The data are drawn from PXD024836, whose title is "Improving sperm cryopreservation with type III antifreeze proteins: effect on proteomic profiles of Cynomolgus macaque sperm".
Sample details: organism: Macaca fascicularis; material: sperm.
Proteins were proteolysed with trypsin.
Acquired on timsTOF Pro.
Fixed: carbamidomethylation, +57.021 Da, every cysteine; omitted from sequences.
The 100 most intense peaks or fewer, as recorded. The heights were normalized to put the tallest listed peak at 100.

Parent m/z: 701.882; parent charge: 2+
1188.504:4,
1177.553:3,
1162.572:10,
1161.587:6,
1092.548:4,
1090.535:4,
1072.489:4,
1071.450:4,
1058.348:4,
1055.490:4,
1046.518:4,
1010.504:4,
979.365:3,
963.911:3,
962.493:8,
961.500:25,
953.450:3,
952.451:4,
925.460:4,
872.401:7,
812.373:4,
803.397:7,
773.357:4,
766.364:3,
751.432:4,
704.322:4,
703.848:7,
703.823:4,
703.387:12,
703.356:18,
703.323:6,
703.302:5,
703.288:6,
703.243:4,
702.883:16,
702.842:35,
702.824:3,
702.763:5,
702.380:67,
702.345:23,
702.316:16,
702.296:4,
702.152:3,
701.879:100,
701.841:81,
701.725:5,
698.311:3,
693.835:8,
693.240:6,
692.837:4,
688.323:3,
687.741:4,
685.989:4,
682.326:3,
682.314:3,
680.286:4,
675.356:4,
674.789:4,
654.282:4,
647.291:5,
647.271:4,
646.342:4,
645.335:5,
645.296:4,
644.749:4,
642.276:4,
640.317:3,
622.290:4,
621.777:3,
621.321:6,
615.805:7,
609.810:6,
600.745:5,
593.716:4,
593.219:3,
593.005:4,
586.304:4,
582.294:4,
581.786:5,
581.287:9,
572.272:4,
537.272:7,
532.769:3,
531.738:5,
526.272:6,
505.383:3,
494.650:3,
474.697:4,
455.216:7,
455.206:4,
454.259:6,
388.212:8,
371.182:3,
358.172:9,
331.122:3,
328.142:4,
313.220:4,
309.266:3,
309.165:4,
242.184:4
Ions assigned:
  621.321 y5
  961.500 y8
  1090.535 y9
  1161.587 y10
  581.287 y10^2
  645.335 y11^2
  242.184 b2
  313.220 b3
  537.272 y9-17^2
  532.769 b10-17^2
  701.879 precursor^2
  581.786 y10^2+i
Sequence: IKAEPDKIEGFR (prob. 90%)
Share of listed intensity explained: 22%